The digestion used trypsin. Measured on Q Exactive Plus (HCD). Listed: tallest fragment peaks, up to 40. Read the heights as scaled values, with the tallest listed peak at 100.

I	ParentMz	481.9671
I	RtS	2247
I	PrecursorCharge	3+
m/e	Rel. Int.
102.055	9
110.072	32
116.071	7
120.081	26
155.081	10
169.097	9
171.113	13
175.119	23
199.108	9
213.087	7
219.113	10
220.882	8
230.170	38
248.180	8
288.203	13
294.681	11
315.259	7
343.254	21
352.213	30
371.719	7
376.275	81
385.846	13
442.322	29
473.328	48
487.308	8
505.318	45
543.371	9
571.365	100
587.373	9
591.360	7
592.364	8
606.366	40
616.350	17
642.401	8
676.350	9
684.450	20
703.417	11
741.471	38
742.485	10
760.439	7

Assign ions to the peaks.
- 376.28: y1
- 505.32: y2
- 606.37: y3
- 703.42: y4
- 352.21: y4^2+
- 760.44: y5
- 343.25: b1
- 442.32: b2
- 571.37: b3
- 684.45: b4
- 741.47: b5
- 487.31: y2-H2O
- 294.68: y3-H2O^2+
- 371.72: y5-H2O^2+
- 315.26: a1
- 543.37: a3
- 155.08: int(GP)
- 171.11: int(IG)
- 199.11: int(PT)
- 102.06: imm E
- 230.17: cleaved tag

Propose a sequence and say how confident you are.
* [TMT6plex]-LVEIGPTEK[TMT6plex], probability 99%

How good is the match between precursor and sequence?
The deviation from the calculated m/z of 481.9656 is +3.1 ppm.